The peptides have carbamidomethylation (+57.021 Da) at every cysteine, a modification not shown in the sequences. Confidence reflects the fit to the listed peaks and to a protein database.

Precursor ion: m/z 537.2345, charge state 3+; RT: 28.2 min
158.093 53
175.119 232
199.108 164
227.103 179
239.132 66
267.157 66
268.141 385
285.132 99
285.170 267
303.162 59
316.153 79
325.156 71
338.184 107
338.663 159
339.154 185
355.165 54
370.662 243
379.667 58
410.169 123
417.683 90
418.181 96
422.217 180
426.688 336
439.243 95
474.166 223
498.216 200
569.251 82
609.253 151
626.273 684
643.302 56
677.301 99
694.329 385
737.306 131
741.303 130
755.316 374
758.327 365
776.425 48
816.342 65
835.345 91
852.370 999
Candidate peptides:
1. QRPGM[Oxidation]GDPEQCYR (0.99)
Mods: oxidation on M5 | Formula: C64H100N22O23S2 | Calculated mass: 1608.6773 Da | Error: +2.7 ppm | Cleavages seen: 9 of 12 | Source protein: Lark-PA (lark, Q5I7M6) | Protein positions: 160-172 | Taxon: Bombyx mori | Neutral mass: 1608.682 Da | Order not shown by the fragments: Q1-R2, P3-G4, M5-G6
Peak annotations: {"158.093": "y1-NH3", "175.119": "y1", "199.108": "int(PE-CO)", "227.103": "int(PE)", "267.157": "b2-H2O", "268.141": "b2-NH3", "285.132": "b5-NH3^2", "285.170": "b2", "338.184": "y2", "355.165": "int(PEQ)", "370.662": "b7-H2O^2", "379.667": "b7^2", "417.683": "y6-H2O^2", "418.181": "y6-H2O^2+i", "422.217": "b4-NH3", "426.688": "y6^2", "439.243": "b4", "474.166": "int(PGM[Oxidation]GD)", "498.216": "y3", "569.251": "b5-NH3", "609.253": "y4-NH3", "626.273": "y4", "643.302": "b6", "694.329": "b7-CH4SO", "737.306": "y5-H2O", "755.316": "y5", "758.327": "b7", "835.345": "y6-NH3", "852.370": "y6"}

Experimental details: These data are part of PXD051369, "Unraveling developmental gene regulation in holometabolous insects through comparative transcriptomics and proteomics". Taxon: Bombyx mori. Experimental condition: material: whole animal; time: pupa, day 3 post-pupation; stage: pupa. Enzyme: trypsin. The instrument was Orbitrap Exploris 480, and the fragmentation method was HCD.